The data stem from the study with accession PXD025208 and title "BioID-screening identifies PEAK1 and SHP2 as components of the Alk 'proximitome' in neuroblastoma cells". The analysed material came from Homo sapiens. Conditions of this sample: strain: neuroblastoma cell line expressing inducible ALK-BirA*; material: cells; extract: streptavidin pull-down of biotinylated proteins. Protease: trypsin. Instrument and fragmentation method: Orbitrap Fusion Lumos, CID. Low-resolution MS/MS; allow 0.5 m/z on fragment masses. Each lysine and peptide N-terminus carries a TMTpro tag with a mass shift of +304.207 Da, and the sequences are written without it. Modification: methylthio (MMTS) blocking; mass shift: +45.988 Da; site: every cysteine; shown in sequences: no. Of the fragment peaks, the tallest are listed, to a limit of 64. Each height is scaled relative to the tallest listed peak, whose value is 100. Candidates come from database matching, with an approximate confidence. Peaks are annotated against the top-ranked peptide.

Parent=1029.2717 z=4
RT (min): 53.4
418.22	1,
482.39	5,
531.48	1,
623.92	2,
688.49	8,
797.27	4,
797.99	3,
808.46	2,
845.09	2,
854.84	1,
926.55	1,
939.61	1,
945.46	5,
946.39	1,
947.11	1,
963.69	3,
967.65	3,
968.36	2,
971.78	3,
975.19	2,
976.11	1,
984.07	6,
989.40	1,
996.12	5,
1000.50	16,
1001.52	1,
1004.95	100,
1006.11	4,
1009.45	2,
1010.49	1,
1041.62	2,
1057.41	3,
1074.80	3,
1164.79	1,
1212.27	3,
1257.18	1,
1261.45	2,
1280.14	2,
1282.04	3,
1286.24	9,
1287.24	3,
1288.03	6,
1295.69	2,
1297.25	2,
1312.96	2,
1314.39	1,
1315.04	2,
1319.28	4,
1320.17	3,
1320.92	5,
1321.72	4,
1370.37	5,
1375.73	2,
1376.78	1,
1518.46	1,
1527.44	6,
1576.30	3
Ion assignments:
mz,ion
1004.95,parent-H3PO4^4+
688.49,b7^2+
984.07,y11^2+
945.46,y5
482.39,b3^2+
1370.37,y17^2+
1074.80,b13^2+
1212.27,b16-H3PO4^2+
963.69,b3
623.92,b6^2+
808.46,y4
1041.62,y12^2+
845.09,b10^2+
946.39,y5 M+1
Likeliest peptide: LLKPGEEPSEYT[Phospho]DEEDTKDHNKQD
Probability: 50%
Could also be: LLKPGEEPSEY[Phospho]TDEEDTKDHNKQD (prob. 35%); LLKPGEEPS[Phospho]EYTDEEDTKDHNKQD (prob. 10%)
Source protein: Membrane-associated progesterone receptor component 2 (PGRMC2, O15173) | Protein positions: 200-223 | Organism: Homo sapiens | Neutral mass: 4113.058 Da